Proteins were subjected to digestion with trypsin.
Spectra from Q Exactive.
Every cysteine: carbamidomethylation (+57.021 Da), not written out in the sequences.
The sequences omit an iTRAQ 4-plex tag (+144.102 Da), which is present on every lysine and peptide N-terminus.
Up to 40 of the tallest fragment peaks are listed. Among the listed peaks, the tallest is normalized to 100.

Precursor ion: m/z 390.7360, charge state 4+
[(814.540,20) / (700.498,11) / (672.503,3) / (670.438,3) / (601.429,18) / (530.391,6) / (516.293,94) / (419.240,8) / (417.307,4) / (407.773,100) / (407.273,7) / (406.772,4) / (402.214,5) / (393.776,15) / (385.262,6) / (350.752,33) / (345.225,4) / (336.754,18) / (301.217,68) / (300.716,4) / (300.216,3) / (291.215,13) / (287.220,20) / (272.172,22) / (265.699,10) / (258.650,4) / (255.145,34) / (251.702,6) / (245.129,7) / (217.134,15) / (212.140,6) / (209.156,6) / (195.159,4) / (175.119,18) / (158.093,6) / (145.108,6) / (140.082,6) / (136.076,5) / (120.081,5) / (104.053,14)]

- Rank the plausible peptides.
  KLAVNMVPFPR (good, 90%)

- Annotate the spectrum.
  104.053 is immonium M; 120.081 is immonium F; 145.108 is whole tag; 158.093 is y1-NH3; 175.119 is y1; 209.156 is b1²⁺; 217.134 is internal-PF-CO; 245.129 is internal-PF; 255.145 is y2-NH3; 258.650 is y4²⁺; 265.699 is b2²⁺; 272.172 is y2; 301.217 is b3²⁺; 350.752 is b4²⁺; 402.214 is y3-NH3; 407.773 is b5²⁺; 417.307 is b1; 419.240 is y3; 516.293 is y4; 530.391 is b2; 601.429 is b3; 672.503 is a4; 700.498 is b4; 814.540 is b5

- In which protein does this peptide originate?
  Tubulin beta-3 chain (Tubb3, Q9ERD7), residues 252 to 262; number of other genes with the same peptide: 7.

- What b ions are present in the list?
  b1, b2, b3, b4 and b5.

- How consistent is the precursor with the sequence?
  Error in ppm: -7.2 (calculated m/z 390.7388).